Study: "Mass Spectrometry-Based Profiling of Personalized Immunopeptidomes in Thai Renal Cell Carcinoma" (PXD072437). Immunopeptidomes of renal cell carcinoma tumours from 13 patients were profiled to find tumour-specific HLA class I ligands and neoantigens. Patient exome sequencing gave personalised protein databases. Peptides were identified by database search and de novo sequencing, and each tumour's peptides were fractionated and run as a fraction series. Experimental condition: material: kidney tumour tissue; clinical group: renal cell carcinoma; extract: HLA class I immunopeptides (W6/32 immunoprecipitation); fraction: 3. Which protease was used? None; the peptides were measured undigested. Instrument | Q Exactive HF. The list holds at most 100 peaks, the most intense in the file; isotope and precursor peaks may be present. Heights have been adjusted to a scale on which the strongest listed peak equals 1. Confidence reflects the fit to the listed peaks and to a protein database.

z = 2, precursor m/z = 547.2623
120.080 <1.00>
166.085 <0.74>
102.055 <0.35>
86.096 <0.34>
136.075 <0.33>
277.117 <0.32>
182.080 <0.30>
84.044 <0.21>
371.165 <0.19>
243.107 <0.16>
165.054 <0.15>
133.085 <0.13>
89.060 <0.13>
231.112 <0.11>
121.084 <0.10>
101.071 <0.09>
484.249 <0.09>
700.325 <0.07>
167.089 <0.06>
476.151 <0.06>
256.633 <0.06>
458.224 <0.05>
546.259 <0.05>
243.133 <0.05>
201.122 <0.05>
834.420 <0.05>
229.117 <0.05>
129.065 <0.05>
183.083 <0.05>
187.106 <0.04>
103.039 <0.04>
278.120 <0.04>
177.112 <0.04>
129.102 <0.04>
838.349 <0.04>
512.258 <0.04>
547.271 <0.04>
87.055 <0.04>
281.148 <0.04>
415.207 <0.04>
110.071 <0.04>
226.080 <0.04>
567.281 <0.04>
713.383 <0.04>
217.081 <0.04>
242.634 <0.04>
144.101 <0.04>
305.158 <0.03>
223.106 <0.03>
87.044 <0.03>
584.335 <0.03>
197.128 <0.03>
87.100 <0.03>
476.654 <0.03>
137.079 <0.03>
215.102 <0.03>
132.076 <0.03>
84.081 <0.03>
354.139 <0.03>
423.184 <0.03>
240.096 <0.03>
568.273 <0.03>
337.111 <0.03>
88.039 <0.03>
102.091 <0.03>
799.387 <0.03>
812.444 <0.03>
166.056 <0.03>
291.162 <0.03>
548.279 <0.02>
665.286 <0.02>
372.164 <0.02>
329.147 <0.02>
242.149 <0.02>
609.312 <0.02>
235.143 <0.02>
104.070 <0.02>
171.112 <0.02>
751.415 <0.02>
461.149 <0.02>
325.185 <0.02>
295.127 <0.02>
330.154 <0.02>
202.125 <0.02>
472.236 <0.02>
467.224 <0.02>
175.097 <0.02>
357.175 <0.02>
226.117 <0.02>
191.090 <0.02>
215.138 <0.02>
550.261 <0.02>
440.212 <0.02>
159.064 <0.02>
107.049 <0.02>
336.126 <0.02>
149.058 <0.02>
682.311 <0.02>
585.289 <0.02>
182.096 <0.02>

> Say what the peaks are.
| m/z | ion |
|---|---|
| 84.044 | E-H2O immonium |
| 86.096 | L/I immonium |
| 87.055 | a1 |
| 87.100 | L/I immonium 13C |
| 88.039 | D immonium |
| 101.071 | Q immonium |
| 102.055 | E immonium |
| 120.080 | F immonium |
| 121.084 | F immonium 13C |
| 166.085 | y1 |
| 167.089 | y1 13C |
| 187.106 | internal-DV-CO |
| 197.128 | internal-LT-H2O |
| 201.122 | internal-VE-CO |
| 202.125 | internal-VE-CO 13C |
| 215.102 | internal-DV |
| 215.138 | internal-LT |
| 217.081 | internal-TD |
| 226.080 | b2-NH3 |
| 229.117 | internal-VE |
| 242.149 | internal-QL |
| 243.107 | b2 |
| 277.117 | y2-H2O |
| 278.120 | y2-H2O 13C |
| 295.127 | y2 |
| 354.139 | b3-NH3 |
| 371.165 | b3 |
| 372.164 | b3 13C |
| 458.224 | internal-QLTD |
| 467.224 | b4-NH3 |
| 484.249 | b4 |
| 567.281 | b5-H2O |
| 568.273 | b5-NH3 |
| 682.311 | b6-H2O |
| 700.325 | b6 |
| 799.387 | b7 |

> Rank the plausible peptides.
  NQQLTDVEF (prob. 0.99)

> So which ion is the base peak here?
m/z 120.080 is labelled F immonium, which refers to the immonium ion of phenylalanine.

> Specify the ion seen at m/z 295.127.
The identity of the m/z 295.127 peak is y2: the last 2 residues (EF), charge 1+.

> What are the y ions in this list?
y1 and y2.

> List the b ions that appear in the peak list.
b2, b3, b4, b6 and b7.